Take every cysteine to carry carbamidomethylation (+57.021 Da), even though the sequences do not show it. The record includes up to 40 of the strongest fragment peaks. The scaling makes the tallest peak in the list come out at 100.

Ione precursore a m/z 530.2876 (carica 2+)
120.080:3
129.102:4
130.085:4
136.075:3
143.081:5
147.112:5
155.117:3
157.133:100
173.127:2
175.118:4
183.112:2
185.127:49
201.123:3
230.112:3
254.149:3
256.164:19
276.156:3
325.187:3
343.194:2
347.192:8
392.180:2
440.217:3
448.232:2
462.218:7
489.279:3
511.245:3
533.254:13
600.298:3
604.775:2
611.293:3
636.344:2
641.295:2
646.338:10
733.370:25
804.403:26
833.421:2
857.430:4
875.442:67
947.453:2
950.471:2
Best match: AIAASLADAEK
Chance of being right: 0.99
Other candidates: none in contention
Modified residues: none
Chemical formula: C45H78N12O17
Calculated mass: 1058.5608 Da
Bonds covered: 9 of 10
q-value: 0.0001
Interpreted peaks:
157.133: a2
875.442: y9
185.127: b2
804.403: y8
733.370: y7
256.164: b3
533.254: y5
646.338: y6
347.192: y3
462.218: y4
143.081: internal-AA
147.112: y1
129.102: y1-H2O
857.430: y9-H2O
130.085: y1-NH3
201.123: internal-SL
230.112: internal-AAS
276.156: y2
173.127: internal-SL-CO
183.112: internal-SL-H2O
343.194: internal-IAAS

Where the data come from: The sample derives from Caenorhabditis elegans. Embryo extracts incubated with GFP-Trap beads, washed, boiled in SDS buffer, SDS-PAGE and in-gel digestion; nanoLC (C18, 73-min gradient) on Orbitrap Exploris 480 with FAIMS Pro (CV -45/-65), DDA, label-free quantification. Sample details: material: embryos; treatment: heat stress (26 °C); extract: GFP-Trap immunoprecipitation. enzyme=trypsin. Setup: Orbitrap Exploris 480, HCD.